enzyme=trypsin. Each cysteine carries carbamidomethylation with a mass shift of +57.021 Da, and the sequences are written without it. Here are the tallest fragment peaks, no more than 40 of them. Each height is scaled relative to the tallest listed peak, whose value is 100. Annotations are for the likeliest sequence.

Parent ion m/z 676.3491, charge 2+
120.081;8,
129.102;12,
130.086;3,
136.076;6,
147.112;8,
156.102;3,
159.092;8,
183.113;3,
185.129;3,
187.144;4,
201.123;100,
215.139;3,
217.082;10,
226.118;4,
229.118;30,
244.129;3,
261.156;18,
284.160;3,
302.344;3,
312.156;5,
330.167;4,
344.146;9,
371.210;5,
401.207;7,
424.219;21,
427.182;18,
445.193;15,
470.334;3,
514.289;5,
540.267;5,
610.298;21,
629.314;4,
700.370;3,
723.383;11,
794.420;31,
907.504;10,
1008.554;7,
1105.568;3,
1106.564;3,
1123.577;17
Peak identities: y(1) 147.112; y(2) 261.156; y(3) 424.219; y(4) 610.298; y(5) 723.383; y(6) 794.420; y(7) 907.504; y(8) 1008.554; y(9) 1123.577; b(2) 229.118; b(3) 344.146; b(4) 445.193; b(6) 629.314; y(1)-18 129.102; y(1)-17 130.086; y(2)-17 244.129; y(9)-18 1105.568; b(4)-18 427.182; b(5)-18 540.267; a(2) 201.123; internal IA 185.129; internal TI-28 187.144; internal TI 215.139; internal DT 217.082; internal IDT-18 312.156; internal IDT 330.167; internal ALW 371.210; immonium Y 136.076; immonium W 159.092; y(9)-18 13C 1106.564
ID: DIDTIALWYNK
Confidence: 99%
Bonds covered: 9 of 10; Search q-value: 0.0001; Order taken from the database: D1-I2